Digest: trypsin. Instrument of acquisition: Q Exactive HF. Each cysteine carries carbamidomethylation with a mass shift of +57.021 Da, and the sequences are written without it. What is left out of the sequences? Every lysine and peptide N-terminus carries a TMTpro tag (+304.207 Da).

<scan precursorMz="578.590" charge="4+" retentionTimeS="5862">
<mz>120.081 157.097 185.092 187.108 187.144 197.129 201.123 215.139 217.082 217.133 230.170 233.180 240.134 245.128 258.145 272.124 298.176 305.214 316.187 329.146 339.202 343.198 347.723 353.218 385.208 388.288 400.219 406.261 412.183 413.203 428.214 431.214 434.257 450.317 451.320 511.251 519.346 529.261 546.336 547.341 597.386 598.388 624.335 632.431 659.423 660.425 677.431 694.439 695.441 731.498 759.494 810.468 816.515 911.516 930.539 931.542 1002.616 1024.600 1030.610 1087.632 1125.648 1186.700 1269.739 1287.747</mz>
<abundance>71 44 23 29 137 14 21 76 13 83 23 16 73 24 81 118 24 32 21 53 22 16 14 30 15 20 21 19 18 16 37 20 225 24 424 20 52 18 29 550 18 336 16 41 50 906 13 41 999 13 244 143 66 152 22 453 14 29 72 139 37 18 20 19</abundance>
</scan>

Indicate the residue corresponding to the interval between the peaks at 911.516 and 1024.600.
The distance between the peaks is 113.084, which fits the residue mass of leucine or isoleucine (L/I), 113.084.

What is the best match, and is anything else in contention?
EILVGDVGVTITDPFK
Probability correct: 0.99
Also possible: none in contention

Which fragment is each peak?
| m/z | ion |
|---|---|
| 451.320 | y(1) |
| 598.388 | y(2) |
| 695.441 | y(3) |
| 810.468 | y(4) |
| 911.516 | y(5) |
| 1024.600 | y(6) |
| 1125.648 | y(7) |
| 434.257 | b(1) |
| 547.341 | b(2) |
| 660.425 | b(3) |
| 759.494 | b(4) |
| 816.515 | b(5) |
| 931.542 | b(6) |
| 1030.610 | b(7) |
| 1087.632 | b(8) |
| 1186.700 | b(9) |
| 1287.747 | b(10) |
| 677.431 | y(3)-H2O |
| 930.539 | y(15)-H2O(2+) |
| 1269.739 | b(10)-H2O |
| 406.261 | a(1) |
| 519.346 | a(2) |
| 632.431 | a(3) |
| 731.498 | a(4) |
| 1002.616 | a(7) |
| 157.097 | internal VG |
| 187.144 | internal TI-CO |
| 197.129 | internal TI-H2O |
| 201.123 | internal VT |
| 215.139 | internal TI |
| 217.082 | internal TD |
| 217.133 | internal PF-CO |
| 240.134 | internal GVT-H2O |
| 245.128 | internal PF |
| 258.145 | internal GVT |
| 272.124 | internal VGD |
| 298.176 | internal TIT-H2O |
| 316.187 | internal TIT |
| 329.146 | internal GDVG |
| 385.208 | internal LVGD |
| 431.214 | internal TITD |
| 120.081 | imm(F) |
| 305.214 | tag ion |

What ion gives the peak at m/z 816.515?
The peak at m/z 816.515 is assigned to b(5), which represents the first 5 residues (EILVG), charge 1+.

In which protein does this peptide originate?
Destrin (Dstn, Q7M0E3), residues 54 to 69; the same sequence is also encoded elsewhere (other genes: 2).

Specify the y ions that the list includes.
y1, y2, y3, y4, y5, y6 and y7.

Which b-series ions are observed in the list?
b1, b2, b3, b4, b5, b6, b7, b8, b9 and b10.